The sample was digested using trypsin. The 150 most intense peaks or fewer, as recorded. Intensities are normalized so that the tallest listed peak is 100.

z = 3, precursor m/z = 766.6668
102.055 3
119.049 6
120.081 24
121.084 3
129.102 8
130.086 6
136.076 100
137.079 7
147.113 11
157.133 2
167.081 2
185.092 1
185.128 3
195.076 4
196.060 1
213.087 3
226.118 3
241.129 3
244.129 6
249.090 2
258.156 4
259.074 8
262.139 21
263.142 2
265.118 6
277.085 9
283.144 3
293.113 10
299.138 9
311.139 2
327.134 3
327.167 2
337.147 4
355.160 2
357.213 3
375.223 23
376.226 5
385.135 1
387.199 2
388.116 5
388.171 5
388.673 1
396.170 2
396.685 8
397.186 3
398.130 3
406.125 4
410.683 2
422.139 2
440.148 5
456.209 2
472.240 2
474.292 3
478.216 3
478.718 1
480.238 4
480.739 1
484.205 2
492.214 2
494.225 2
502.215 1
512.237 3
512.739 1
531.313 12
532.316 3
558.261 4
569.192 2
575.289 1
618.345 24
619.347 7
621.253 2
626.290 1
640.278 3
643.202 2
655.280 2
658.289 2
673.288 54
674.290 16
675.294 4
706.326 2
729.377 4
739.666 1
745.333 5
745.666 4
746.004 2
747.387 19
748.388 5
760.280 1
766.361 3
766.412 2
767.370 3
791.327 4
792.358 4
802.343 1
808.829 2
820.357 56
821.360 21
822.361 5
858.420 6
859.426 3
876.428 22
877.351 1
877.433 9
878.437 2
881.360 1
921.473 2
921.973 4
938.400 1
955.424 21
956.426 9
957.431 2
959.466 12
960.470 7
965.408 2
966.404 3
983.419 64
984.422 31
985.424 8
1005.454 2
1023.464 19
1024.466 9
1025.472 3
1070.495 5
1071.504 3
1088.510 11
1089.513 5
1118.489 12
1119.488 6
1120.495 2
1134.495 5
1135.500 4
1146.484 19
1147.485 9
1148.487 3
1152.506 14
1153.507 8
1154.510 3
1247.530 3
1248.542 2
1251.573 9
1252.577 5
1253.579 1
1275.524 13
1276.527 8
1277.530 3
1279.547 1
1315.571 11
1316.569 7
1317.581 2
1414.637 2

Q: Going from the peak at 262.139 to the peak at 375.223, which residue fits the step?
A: With a residue mass of 113.084, leucine or isoleucine (L/I) matches the gap of 113.084.

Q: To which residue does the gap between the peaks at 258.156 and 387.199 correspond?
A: Peak-to-peak difference 129.043; matches glutamate (E), residue mass 129.043.

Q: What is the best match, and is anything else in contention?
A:
  TREGNDFYYEM[Oxidation]EESGVLDK | 0.99

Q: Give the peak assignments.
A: y1+ (147.113) | y2+ (262.139) | y3+ (375.223) | y4+ (474.292) | y5+ (531.313) | y6+ (618.345) | y7+ (747.387) | y8+ (876.428) | y9+ (1023.464) | y9++ (512.237) | y10+ (1152.506) | y11+ (1315.571) | y11++ (658.289) | b2+ (258.156) | b3+ (387.199) | b5+ (558.261) | b6+ (673.288) | b6++ (337.147) | b7+ (820.357) | b7++ (410.683) | b8+ (983.419) | b8++ (492.214) | b9+ (1146.484) | b10+ (1275.524) | y1-H2O+ (129.102) | y1-NH3+ (130.086) | y2-H2O+ (244.129) | y3-H2O+ (357.213) | y7-H2O+ (729.377) | y8-H2O+ (858.420) | y9-CH4SO+ (959.466) | y9-H2O+ (1005.454) | y9-CH4SO++ (480.238) | y10-CH4SO+ (1088.510) | y10-H2O+ (1134.495) | y11-CH4SO+ (1251.573) | y11-CH4SO++ (626.290) | y12-CH4SO+ (1414.637) | b2-NH3+ (241.129) | b6-H2O+ (655.280) | b7-H2O+ (802.343) | b8-H2O+ (965.408) | a7+ (792.358) | a8+ (955.424) | a9+ (1118.489) | a10+ (1247.530) | precursor-CH4SO+++ (745.333) | internal EM[Oxidation]-CO (249.090) | internal EM[Oxidation]-H2O (259.074) | internal YE-CO (265.118) | internal EM[Oxidation] (277.085) | internal FY-CO (283.144) | internal YE (293.113) | internal YY-CO (299.138) | internal FY (311.139) | internal YY (327.134) | internal EM[Oxidation]E-H2O (388.116) | internal EM[Oxidation]E (406.125) | internal YEM[Oxidation]-H2O (422.139) | internal YEM[Oxidation] (440.148) | internal YEM[Oxidation]E (569.192) | Imm-E (102.055) | Imm-F (120.081) | Imm-Y (136.076) | Imm-F isotope (121.084) | Imm-Y isotope (137.079) | y2+ isotope (263.142) | y3+ isotope (376.226) | y9-CH4SO++ isotope (480.739) | y9++ isotope (512.739) | y5+ isotope (532.316) | y6+ isotope (619.347) | b6+ isotope (674.290) | b6+ 2nd isotope (675.294) | precursor-CH4SO+++ isotope (745.666) | precursor-CH4SO+++ 2nd isotope (746.004) | y7+ isotope (748.388) | b7+ isotope (821.360) | b7+ 2nd isotope (822.361) | y8-H2O+ isotope (859.426) | y8+ isotope (877.433) | y8+ 2nd isotope (878.437) | a8+ isotope (956.426) | a8+ 2nd isotope (957.431) | y9-CH4SO+ isotope (960.470) | b8-H2O+ isotope (966.404) | b8+ isotope (984.422) | b8+ 2nd isotope (985.424) | y9+ isotope (1024.466) | y9+ 2nd isotope (1025.472) | y10-CH4SO+ isotope (1089.513) | a9+ isotope (1119.488) | a9+ 2nd isotope (1120.495) | y10-H2O+ isotope (1135.500) | b9+ isotope (1147.485) | b9+ 2nd isotope (1148.487) | y10+ isotope (1153.507) | y10+ 2nd isotope (1154.510) | a10+ isotope (1248.542) | y11-CH4SO+ isotope (1252.577) | y11-CH4SO+ 2nd isotope (1253.579) | b10+ isotope (1276.527) | b10+ 2nd isotope (1277.530) | y11+ isotope (1316.569) | y11+ 2nd isotope (1317.581)

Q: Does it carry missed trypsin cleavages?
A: Yes; the enzyme missed 1, after R2.

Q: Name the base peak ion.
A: Identity of m/z 136.076: Imm-Y - the immonium ion of tyrosine.

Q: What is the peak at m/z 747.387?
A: It is y7+ at m/z 747.387: the last 7 residues (ESGVLDK), charge 1+.

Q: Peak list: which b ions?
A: b2, b3, b5, b6, b7, b8, b9 and b10.